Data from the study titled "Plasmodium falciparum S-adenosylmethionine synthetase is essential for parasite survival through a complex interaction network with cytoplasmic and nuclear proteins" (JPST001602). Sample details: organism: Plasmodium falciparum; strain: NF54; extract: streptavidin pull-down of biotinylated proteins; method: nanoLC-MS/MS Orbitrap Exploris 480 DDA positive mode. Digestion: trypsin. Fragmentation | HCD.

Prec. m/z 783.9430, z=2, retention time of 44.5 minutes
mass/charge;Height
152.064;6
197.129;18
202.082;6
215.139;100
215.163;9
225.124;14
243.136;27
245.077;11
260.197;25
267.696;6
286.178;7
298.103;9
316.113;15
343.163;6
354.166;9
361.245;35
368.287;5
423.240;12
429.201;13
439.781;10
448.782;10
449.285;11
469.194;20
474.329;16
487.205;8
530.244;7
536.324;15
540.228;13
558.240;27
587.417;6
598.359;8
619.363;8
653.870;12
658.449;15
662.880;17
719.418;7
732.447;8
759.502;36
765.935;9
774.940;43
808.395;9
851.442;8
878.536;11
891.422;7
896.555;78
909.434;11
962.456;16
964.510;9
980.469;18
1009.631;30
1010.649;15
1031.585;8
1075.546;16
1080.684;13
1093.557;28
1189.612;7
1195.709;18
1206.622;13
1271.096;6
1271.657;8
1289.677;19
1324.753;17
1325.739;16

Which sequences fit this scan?
EIEDAIHTAILTLK - 0.85 or ELEDAIHTAILTLK - 0.10
The I/L forms fit the peaks equally well.

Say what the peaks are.
mz,ion
260.197,y2
361.245,y3
474.329,y4
587.417,y5
658.449,y6
759.502,y7
896.555,y8
448.782,y8^2
1009.631,y9
1080.684,y10
1195.709,y11
598.359,y11^2
1324.753,y12
662.880,y12^2
719.418,y13^2
243.136,b2
487.205,b4
558.240,b5
808.395,b7
909.434,b8
980.469,b9
1093.557,b10
1206.622,b11
878.536,y8-H2O
439.781,y8-H2O^2
653.870,y12-H2O^2
225.124,b2-H2O
354.166,b3-H2O
469.194,b4-H2O
540.228,b5-H2O
891.422,b8-H2O
962.456,b9-H2O
1075.546,b10-H2O
1289.677,b12-H2O
215.139,a2
530.244,a5
774.940,precursor-H2O^2
245.077,int(ED)
286.178,int(TAI)
298.103,int(EDA-H2O)
316.113,int(EDA)
429.201,int(IEDA)
449.285,y8^2 13C

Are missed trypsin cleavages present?
No.

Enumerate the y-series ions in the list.
y2, y3, y4, y5, y6, y7, y8, y9, y10, y11, y12 and y13.

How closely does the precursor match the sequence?
The error is +3.2 ppm relative to the theoretical m/z of 783.9405.